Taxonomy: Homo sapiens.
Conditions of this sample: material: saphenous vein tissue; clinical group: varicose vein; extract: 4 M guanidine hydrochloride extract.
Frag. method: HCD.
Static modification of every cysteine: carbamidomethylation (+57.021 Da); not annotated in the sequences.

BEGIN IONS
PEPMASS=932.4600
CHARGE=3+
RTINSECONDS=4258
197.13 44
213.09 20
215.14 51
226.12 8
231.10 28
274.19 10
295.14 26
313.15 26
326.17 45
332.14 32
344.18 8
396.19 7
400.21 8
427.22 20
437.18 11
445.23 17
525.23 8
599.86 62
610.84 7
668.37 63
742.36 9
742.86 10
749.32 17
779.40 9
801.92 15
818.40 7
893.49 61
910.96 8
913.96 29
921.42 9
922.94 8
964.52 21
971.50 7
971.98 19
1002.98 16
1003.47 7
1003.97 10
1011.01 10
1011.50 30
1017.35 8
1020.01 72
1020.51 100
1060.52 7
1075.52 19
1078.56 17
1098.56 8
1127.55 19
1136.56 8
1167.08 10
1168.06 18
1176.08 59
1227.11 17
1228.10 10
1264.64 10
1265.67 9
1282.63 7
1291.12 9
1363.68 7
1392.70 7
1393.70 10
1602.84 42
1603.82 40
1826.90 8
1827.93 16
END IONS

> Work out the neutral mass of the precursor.
Mass (neutral) 2794.358 Da, computed as (m/z − 1.00728) × 3.

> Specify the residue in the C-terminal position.
Lysine, written K.

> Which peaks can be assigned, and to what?
y_6 at 668.37, y_8 +PQ at 893.49, y_9 +A at 964.52, y_10 +N at 1078.56, y_11 +W at 1264.64, y_12 +Q at 1392.70, y_14 +PI at 1602.84, y_14^2 at 801.92, y_16^2 +SH at 913.96, y_18^2 +PN[+0.9840] at 1020.01, y_20^2 +SQ at 1127.55, y_21^2 +P at 1176.08, y_23^2 +ET at 1291.12, b_2 +IT at 215.14, b_3 +E at 344.18, b_4 +T at 445.23, y_7-17 at 779.40, y_18-18^2 at 1011.01, y_18-17^2 at 1011.50, y_19-17^2 at 1075.52, y_21-18^2 at 1167.08, b_2-18 at 197.13, b_3-18 at 326.17, b_4-18 at 427.22, int(PN[+0.9840]) at 213.09, int(QP) at 226.12, int(TE) at 231.10, int(PSQ-18) at 295.14, int(PSQ) at 313.15, int(TET) at 332.14, int(PN[+0.9840]SH) at 437.18, int(PSQPN[+0.9840]) at 525.23, y_18^2 iso1 at 1020.51, y_12 iso1 at 1393.70

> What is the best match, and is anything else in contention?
{"ITETPSQPN[+0.9840]SHPIQWNAPQPSHISK": "firm, 98%"}

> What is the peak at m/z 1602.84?
m/z 1602.84, ion y_14, the last 14 residues (PIQWNAPQPSHISK), charge 1+.